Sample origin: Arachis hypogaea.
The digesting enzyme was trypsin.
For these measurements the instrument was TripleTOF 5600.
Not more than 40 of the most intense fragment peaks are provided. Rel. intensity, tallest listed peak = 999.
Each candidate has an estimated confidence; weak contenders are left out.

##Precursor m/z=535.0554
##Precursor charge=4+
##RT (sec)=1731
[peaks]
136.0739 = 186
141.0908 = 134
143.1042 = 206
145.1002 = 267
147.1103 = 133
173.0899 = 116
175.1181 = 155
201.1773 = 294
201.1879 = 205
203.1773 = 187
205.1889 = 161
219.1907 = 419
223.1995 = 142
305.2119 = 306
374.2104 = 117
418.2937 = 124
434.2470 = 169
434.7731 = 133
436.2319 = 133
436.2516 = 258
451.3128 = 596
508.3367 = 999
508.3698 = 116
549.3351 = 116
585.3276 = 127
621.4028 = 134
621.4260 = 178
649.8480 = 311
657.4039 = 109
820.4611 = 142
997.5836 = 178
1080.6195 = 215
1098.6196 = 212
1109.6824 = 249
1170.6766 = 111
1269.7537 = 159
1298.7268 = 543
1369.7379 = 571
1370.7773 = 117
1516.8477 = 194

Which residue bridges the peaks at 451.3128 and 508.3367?
The interval measures 57.0239 and matches glycine (G), residue mass 57.0215.

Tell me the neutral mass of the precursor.
Using (m/z − 1.00728) × 4, the mass is 2136.192 Da.

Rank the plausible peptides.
{"[iTRAQ8plex]-MK[iTRAQ8plex]ETAEAFLGK[iTRAQ8plex]": "firm, 99%"}

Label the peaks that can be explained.
451.3128 (y1); 508.3367 (y2); 621.4260 (y3); 436.2516 (b1); 434.7731 (b2^2); 997.5836 (b3); 1098.6196 (b4); 1298.7268 (b6); 1369.7379 (b7); 1516.8477 (b8); 1080.6195 (b4-18); 173.0899 (internal TA); 305.2119 (tag ion)